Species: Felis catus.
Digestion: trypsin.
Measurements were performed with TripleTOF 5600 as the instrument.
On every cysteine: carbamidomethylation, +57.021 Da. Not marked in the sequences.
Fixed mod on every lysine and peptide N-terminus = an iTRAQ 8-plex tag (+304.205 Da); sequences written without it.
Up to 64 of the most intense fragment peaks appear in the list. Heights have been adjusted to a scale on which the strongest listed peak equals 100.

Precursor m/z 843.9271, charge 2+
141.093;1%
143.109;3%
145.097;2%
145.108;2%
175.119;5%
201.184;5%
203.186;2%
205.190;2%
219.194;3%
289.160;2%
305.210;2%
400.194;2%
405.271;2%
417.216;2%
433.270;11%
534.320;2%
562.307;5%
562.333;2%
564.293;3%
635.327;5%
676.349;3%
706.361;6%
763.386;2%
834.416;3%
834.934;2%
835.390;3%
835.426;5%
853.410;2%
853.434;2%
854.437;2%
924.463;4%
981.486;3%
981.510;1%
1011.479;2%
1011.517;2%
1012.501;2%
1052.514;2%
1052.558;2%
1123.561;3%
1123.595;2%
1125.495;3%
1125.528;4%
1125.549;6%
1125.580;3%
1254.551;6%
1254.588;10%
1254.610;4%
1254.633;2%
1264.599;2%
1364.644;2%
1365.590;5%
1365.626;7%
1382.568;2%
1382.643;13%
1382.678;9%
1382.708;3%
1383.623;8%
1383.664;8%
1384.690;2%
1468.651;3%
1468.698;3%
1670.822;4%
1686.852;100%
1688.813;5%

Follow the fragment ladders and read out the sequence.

The 2+ precursor ion, m/z 843.9271, has neutral mass 1685.840 Da.

y series (read from the C-terminus; start 19.018, water plus a proton):
y1 175.119: +156.101 = R
y2 289.160: +114.041 = N
y3 417.216: +128.056 = Q
y4 564.293: +147.077 = F
y5 635.327: +71.034 = A
y6 706.361: +71.034 = A
y7 853.434: +147.073 = F
y8 924.463: +71.029 = A
y10 1125.549: +201.086 = a gap that could be N + S
y11 1254.588: +129.039 = E
MH+ exceeds the last y ion by 432.26, corresponding to Q with the terminal +304.21

b ions: N-terminus first, starting mass one proton (1.007):
b1 433.270: +432.263 = Q with the terminal +304.21
b2 562.307: +129.037 = E
b3 676.349: +114.042 = N
b4 763.386: +87.037 = S
b5 834.416: +71.030 = A
b6 981.486: +147.070 = F
b7 1052.514: +71.028 = A
b8 1123.561: +71.047 = A

The peptide matched here is QENSAFAAFQNR; its mass is calculated as 1685.843 Da.

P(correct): 99%
Peak labels: y1 175.119; y2 289.160; y3 417.216; y4 564.293; y5 635.327; y6 706.361; y7 853.434; y8 924.463; y9 1011.517; y10 1125.549; y11 1254.588; b1 433.270; b2 562.307; b3 676.349; b4 763.386; b5 834.416; b6 981.486; b7 1052.514; b8 1123.561; y3-NH3 400.194; a1 405.271; a2 534.320; precursor-H2O++ 834.934; precursor-NH3++ 835.426; precursor 1686.852; tag ion 305.210; y7 isotope 854.437